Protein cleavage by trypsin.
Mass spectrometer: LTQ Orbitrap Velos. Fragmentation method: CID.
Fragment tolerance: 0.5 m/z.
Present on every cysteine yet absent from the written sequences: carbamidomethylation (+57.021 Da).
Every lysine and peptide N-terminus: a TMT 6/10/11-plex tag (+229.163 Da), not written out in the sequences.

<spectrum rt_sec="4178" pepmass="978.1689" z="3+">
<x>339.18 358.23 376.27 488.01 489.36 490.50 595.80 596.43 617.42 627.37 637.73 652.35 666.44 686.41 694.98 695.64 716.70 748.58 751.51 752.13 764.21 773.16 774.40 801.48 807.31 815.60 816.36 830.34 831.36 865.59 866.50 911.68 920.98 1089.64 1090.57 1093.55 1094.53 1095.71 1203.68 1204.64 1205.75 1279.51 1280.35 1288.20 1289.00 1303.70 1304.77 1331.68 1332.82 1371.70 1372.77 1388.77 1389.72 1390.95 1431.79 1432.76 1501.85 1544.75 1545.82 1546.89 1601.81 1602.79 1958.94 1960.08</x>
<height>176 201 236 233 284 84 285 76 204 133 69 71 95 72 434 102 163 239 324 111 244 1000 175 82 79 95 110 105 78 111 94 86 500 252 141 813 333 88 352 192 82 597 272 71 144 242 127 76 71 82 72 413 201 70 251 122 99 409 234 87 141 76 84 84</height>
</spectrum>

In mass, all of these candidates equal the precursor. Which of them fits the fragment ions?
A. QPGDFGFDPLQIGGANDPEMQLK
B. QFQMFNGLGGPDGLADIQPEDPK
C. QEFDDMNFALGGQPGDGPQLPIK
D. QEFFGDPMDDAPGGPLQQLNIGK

Chosen: A (QPGDFGFDPLQIGGANDPEMQLK).

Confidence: 99%
Ions assigned: b1 358.23; y1 376.27; y6^2 488.01; y2 489.36; y2 M+1 490.50; b9^2 595.80; y3 617.42; b4 627.37; y9^2 637.73; b10^2 652.35; y10^2 666.44; y11^2 694.98; b11^2 716.70; y4 748.58; y12^2 751.51; b12-18^2 764.21; b12^2 773.16; b13^2 801.48; y13^2 815.60; b14^2 830.34; b15^2 865.59; y15-18^2 911.68; y15^2 920.98; y7 1089.64; y7 M+1 1090.57; b8 1093.55; b8 M+1 1094.53; y8 1203.68; y8 M+1 1204.64; b22^2 1279.51; y22^2 1288.20; b10 1303.70; b10 M+1 1304.77; y10 1331.68; y10 M+1 1332.82; y11-17 1371.70; y11-17 M+1 1372.77; y11 1388.77; y11 M+1 1389.72; b11 1431.79; b11 M+1 1432.76; y12 1501.85; b12 1544.75; b12 M+1 1545.82; b13 1601.81; b13 M+1 1602.79; b17 1958.94; b17 M+1 1960.08